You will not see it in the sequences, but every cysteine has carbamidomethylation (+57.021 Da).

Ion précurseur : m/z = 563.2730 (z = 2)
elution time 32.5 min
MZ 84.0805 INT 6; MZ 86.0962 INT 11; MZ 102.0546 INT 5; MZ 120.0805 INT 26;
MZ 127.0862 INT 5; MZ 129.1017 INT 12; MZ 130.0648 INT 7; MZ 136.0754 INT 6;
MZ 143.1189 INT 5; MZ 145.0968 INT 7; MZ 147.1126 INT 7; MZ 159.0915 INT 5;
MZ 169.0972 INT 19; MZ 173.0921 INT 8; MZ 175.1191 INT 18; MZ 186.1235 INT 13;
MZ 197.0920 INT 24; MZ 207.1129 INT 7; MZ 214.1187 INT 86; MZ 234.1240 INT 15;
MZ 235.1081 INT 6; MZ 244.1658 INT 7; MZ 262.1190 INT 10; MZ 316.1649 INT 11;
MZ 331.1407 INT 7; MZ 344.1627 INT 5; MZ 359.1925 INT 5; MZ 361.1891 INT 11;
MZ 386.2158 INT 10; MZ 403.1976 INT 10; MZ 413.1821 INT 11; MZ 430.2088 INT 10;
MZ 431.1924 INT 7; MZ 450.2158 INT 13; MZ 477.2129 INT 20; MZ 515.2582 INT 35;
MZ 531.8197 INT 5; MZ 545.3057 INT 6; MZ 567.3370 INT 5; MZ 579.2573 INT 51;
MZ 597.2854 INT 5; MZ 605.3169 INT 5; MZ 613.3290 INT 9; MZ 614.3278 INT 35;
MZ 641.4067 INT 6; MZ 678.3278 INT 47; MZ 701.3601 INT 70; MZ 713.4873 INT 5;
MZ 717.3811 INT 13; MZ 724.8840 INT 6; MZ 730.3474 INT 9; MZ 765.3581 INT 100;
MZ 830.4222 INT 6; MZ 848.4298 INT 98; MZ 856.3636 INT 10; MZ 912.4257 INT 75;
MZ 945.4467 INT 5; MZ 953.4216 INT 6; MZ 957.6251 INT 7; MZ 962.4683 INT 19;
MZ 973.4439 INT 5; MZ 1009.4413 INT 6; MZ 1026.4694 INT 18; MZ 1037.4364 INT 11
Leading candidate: VNFSVEQM[+15.9949]R
Probability correct: 0.99
Chemical formula: C47H76N14O16S
Monoisotopic mass: 1124.5284 Da
Error: +2.7 ppm
Share of listed intensity explained: 74%
Bond coverage: 7 of 8
Protein: Translation elongation factor 2 family protein, putative (TGME49_205470, S8F5K7)
Protein positions: 122-130
Taxon: Toxoplasma gondii
Neutral mass: 1124.531 Da
Residues whose order the peaks leave open: Q7-M8
Assignments:
- 175.1191: y1
- 450.2158: y3
- 579.2573: y4
- 678.3278: y5
- 765.3581: y6
- 912.4257: y7
- 1026.4694: y8
- 214.1187: b2
- 361.1891: b3
- 386.2158: y3-CH4SO
- 515.2582: y4-CH4SO
- 614.3278: y5-CH4SO
- 701.3601: y6-CH4SO
- 848.4298: y7-CH4SO
- 962.4683: y8-CH4SO
- 1009.4413: y8-NH3
- 197.0920: b2-NH3
- 344.1627: b3-NH3
- 430.2088: b4-H2O
- 431.1924: b4-NH3
- 186.1235: a2
- 207.1129: FS-CO internal
- 234.1240: NF-CO internal
- 235.1081: FS internal
- 262.1190: NF internal
- 102.0546: Imm-E
- 120.0805: Imm-F

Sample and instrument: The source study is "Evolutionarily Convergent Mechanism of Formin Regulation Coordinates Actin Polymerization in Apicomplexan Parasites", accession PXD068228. Sample: Toxoplasma gondii ME49. Sample details: strain: ME49; extract: in-gel tryptic digest. Cleaved with trypsin. Spectrometer: Orbitrap Eclipse.